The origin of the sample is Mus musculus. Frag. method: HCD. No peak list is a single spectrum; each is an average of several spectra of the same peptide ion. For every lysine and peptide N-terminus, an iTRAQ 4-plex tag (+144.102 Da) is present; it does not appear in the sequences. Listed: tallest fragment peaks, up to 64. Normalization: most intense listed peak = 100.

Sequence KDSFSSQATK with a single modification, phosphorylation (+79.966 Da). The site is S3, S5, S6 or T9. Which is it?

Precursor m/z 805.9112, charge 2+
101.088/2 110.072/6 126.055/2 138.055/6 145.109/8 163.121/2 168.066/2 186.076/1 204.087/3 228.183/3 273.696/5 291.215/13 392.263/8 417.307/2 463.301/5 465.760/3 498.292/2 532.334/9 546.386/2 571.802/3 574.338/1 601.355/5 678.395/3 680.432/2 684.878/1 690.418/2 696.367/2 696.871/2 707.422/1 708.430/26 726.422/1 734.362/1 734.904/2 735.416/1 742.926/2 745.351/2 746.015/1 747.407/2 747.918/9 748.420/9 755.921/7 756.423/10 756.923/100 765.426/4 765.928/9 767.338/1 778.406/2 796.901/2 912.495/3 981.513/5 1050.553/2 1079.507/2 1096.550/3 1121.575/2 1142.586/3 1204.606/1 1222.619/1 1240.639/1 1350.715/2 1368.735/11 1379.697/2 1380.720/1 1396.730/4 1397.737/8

y_6 at 765.426 and y_7 at 912.495: consistent with S3, not with S5. S3 accounts for y_5 at 678.395, y_6 at 765.426 and y_7 at 912.495, which S6 cannot do. y_2 at 392.263, y_3 at 463.301 and y_6 at 765.426 will fit S3 but will not fit T9. Result: site S3, KDS(ph)FSSQATK.

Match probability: 99%
Matched peaks:
| m/z | ion |
|---|---|
| 756.923 | prec-H3PO4^2 |
| 291.215 | y_1 |
| 532.334 | b_2 |
| 748.420 | b_4-H3PO4 |
| 392.263 | y_2 |
| 145.109 | whole tag |
| 981.513 | y_8-H3PO4 |
| 463.301 | y_3 |
| 601.355 | b_3-H3PO4 |
| 765.426 | y_6 |
| 912.495 | y_7 |
| 1096.550 | y_9-H3PO4 |
| 678.395 | y_5 |
| 1050.553 | b_7-H3PO4 |
| 747.407 | y_6-H2O |
| 796.901 | prec-H2O^2 |
| 1121.575 | b_8-H3PO4 |
| 417.307 | b_1 |
| 574.338 | y_4-NH3 |